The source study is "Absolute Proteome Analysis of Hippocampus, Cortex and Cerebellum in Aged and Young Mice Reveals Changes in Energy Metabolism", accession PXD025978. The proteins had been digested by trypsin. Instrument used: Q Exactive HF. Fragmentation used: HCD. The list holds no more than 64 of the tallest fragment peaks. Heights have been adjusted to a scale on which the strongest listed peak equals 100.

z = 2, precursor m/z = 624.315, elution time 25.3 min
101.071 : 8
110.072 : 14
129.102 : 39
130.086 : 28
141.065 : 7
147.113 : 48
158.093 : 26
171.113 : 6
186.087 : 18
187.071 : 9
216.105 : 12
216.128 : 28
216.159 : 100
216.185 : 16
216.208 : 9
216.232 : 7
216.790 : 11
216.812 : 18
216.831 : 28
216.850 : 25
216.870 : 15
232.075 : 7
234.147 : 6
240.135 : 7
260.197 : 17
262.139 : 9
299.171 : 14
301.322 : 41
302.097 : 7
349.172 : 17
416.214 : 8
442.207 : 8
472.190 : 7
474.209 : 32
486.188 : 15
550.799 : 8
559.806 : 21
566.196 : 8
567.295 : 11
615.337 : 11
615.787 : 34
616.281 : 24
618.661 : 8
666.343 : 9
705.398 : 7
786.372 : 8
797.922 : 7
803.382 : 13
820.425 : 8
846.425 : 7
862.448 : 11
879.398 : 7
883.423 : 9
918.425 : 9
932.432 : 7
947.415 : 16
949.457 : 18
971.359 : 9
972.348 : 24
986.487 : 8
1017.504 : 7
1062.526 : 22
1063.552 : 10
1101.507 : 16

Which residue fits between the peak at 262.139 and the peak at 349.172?
The step is 87.033; serine (S) has residue mass 87.032 and matches it.

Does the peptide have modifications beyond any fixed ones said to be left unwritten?
No reportable modification.

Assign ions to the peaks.
147.113: y1 +K
262.139: y2 +D
349.172: y3 +S
949.457: y8
567.295: y10^2 +AL
186.087: b2 +NA
299.171: b3 +L
786.372: b7
986.487: b9 +IS
1101.507: b10 +D
129.102: y1-H2O
130.086: y1-NH3
803.382: y7-NH3
932.432: y8-NH3
158.093: a2

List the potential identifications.
NALEDRSISDK
Posterior probability: 99%
Alternative assignments: none

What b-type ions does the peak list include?
b2, b3, b7, b9 and b10.